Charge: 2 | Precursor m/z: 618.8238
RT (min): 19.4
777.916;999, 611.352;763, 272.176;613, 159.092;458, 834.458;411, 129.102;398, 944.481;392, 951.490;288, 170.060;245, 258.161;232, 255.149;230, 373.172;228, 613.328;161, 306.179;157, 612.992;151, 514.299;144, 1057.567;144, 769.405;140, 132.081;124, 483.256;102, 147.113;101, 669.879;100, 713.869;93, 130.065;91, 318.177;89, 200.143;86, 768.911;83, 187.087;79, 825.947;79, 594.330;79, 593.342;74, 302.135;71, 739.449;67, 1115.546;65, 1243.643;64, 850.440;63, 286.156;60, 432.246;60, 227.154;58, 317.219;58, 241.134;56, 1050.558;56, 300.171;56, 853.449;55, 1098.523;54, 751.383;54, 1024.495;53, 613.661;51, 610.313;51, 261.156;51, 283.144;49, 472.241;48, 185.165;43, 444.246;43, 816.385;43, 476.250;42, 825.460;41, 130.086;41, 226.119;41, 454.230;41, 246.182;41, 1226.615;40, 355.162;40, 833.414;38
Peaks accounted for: 147.113 is y1, 261.156 is y2, 850.440 is y7, 951.490 is y8, 476.250 is y8++, 1050.558 is y9, 286.156 is b2, 129.102 is y1-H2O, 130.086 is y1-NH3, 833.414 is y7-NH3, 258.161 is a2, 610.313 is p-NH3++, 159.092 is Imm-W
Top candidate: WVTAQFDKNK
Match confidence: near certain
Share of listed intensity explained: 21%
Backbone bonds with an ion: 5 of 9
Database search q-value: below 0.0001
Protein's organism: Cellulophaga lytica
Stretches of unproven order: A4-K8
Further peaks fit a co-eluting peptide: WISENRDTLKPPVGNK [z=3] - 300.171 is b2, 318.177 is y3, 514.299 is y5, 611.352 is y6, 739.449 is y7, 1115.546 is b9, 1243.643 is b10

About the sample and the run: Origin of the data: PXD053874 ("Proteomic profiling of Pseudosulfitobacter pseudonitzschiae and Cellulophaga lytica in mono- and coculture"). Species in the dataset: Cellulophaga lytica and Pseudosulfitobacter pseudonitzschiae. The sample: material: cells from agar colonies; medium: RMAR agar (1.2% agar). The peptides come from proteins digested with trypsin. Mass spectrometer Orbitrap Exploris 480, fragmentation HCD.